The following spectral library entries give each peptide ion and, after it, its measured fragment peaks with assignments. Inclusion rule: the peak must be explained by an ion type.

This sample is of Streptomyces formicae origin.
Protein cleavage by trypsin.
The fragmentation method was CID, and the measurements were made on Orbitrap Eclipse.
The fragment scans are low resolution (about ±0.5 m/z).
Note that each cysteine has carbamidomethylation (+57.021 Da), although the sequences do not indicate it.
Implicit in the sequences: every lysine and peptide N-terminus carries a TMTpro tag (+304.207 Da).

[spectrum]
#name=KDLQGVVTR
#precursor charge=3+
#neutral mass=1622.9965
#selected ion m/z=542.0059
m/z = 426.86 int = 1.00 annotation = b2++
m/z = 531.30 int = 0.07 annotation = y5+
m/z = 536.13 int = 0.31 annotation = prec-H2O+++
m/z = 575.84 int = 0.09 annotation = b5++
m/z = 625.57 int = 0.30 annotation = b6++
m/z = 674.93 int = 0.24 annotation = b7++
m/z = 725.48 int = 0.25 annotation = b8++
m/z = 772.51 int = 0.41 annotation = y7+
m/z = 773.53 int = 0.14 annotation = y7+ iso1
Certainty: secure

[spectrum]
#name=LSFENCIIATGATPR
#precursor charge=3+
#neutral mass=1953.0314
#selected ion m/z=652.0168
m/z = 272.14 int = 0.44 annotation = y2+
m/z = 373.23 int = 0.48 annotation = y3+
m/z = 501.31 int = 0.52 annotation = y5+
m/z = 584.96 int = 1.00 annotation = b7++
m/z = 602.39 int = 0.57 annotation = y6+
m/z = 634.32 int = 0.48 annotation = b3-H2O+
m/z = 641.36 int = 0.77 annotation = b8++
m/z = 673.36 int = 0.52 annotation = y7+
m/z = 676.80 int = 0.62 annotation = b9++
m/z = 727.37 int = 0.60 annotation = b10++
m/z = 746.95 int = 0.54 annotation = b11-H2O++
m/z = 786.47 int = 0.56 annotation = y8+
m/z = 791.42 int = 0.77 annotation = b12++
m/z = 841.95 int = 0.70 annotation = b13++
m/z = 899.42 int = 0.36 annotation = y9+
Certainty: secure